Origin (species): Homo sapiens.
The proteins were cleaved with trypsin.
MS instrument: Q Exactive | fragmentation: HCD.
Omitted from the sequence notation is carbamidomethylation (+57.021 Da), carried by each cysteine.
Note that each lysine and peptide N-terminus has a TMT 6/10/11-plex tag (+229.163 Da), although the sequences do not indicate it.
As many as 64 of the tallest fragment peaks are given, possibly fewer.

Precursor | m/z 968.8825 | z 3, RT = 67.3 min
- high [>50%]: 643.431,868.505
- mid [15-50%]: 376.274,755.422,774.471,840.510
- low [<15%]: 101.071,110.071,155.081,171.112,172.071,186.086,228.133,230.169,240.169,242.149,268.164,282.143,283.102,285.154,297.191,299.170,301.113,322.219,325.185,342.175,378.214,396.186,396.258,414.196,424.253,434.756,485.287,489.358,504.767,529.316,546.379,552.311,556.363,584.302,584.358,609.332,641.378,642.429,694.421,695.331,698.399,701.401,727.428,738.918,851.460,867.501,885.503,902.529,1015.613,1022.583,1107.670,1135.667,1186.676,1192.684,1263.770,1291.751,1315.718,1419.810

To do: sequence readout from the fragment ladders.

Precursor at m/z 968.8825 and 3+, hence neutral mass 2903.626 Da.

Starting from water plus a proton (19.018), the y series reads from the C-terminus:
y1 376.274: +357.256 = K(+229.16)
y2 489.358: +113.084 = L/I
y3 546.379: +57.021 = G
y4 643.431: +97.052 = P
y5 774.471: +131.040 = M
y6 902.529: +128.058 = Q
y7 1015.613: +113.084 = L/I
y9 1186.676: +171.063 = possibly G + N (order not shown)
y10 1315.718: +129.042 = E
From the end of the y ladder to the whole peptide (MH+): 1588.91 = a gap, left open

The b series is read from the N-terminus and starts from a proton (1.007):
b? 485.287: +484.280 = a gap, left open
b? 584.358: +99.071 = V
b? 641.378: +57.020 = G
b? 698.399: +57.021 = G
b? 755.422: +57.023 = G
b? 868.505: +113.083 = L/I
b? 1022.583: +154.078 = possibly G + P (order not shown)
b? 1135.667: +113.084 = L/I
b? 1192.684: +57.017 = G
b? 1291.751: +99.067 = V
b? 1419.810: +128.059 = Q

The complement of y 1315.718 lies 170.11 from b 1419.810: possibly A + V, or G + L/I (order not shown)

Sequence with mass gaps: [gap 484.280]VGGGL[gap 154.078]LGVQ[gap 170.11]E[gap 171.063]LQMPGLK. I and L are not distinguished.

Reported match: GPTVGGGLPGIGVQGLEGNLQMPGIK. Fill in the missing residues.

Gap 484.280 -> (tmt)-GPT (484.285)
Gap 154.078 -> PG (154.074)
Gap 170.11 -> GL (170.106)
Gap 171.063 -> GN (171.064)
Calculated mass 2903.631 Da; observed 2903.626 Da.

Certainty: 99%
Assigned peaks:
376.274: y1 +K
489.358: y2 +I
546.379: y3 +G
643.431: y4 +P
322.219: y4++
774.471: y5 +M
902.529: y6 +Q
1015.613: y7 +L
1186.676: y9 +GN
1315.718: y10 +E
485.287: b3 +GPT
584.358: b4 +V
641.378: b5 +G
698.399: b6 +G
755.422: b7 +G
868.505: b8 +L
1022.583: b10 +PG
1135.667: b11 +I
1192.684: b12 +G
1291.751: b13 +V
1419.810: b14 +Q
556.363: a4
727.428: a7
840.510: a8
1107.670: a11
155.081: internal PG
171.112: internal GL
172.071: internal GN
186.086: internal QG
228.133: internal VQ
242.149: internal LQ
268.164: internal GLP
283.102: internal EGN-H2O
285.154: internal GVQ
299.170: internal QGL
301.113: internal EGN
325.185: internal GGLP
342.175: internal GVQG
414.196: internal LEGN
424.253: internal PGIGV
552.311: internal PGIGVQ
101.071: Q immonium
230.169: intact tag